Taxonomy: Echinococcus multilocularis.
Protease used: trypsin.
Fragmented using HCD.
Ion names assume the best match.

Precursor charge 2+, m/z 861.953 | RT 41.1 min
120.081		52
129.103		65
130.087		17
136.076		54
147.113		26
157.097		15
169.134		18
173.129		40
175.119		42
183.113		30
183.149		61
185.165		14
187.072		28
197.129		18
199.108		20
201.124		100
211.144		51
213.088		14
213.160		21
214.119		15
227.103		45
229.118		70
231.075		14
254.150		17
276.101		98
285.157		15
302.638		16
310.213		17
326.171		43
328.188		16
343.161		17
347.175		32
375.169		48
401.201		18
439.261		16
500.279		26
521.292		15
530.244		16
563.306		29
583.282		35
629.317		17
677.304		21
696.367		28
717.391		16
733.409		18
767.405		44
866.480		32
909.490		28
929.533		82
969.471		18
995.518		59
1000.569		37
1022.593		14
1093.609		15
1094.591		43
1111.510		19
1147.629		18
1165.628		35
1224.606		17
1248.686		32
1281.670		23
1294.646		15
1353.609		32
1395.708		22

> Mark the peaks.
- imm(Y), 136.076
- y1, 175.119
- a2, 201.124
- b2, 229.118
- b3, 328.188
- int. VTEA, 401.201
- y5, 583.282
- b6, 629.317
- y6, 696.367
- y7, 767.405
- y8, 866.480
- y9, 995.518
- y10, 1094.591
- y11-H2O, 1147.629
- y11, 1165.628
- y12, 1294.646
- y13, 1395.708

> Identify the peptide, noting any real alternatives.
  EVVTEAVEVAISTGYR | 0.99

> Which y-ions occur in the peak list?
y1, y5, y6, y7, y8, y9, y10, y11, y12 and y13.

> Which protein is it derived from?
Aldo keto reductase family 1 member B4 (EmuJ_000155600, A0A087W014), residues 28 to 43.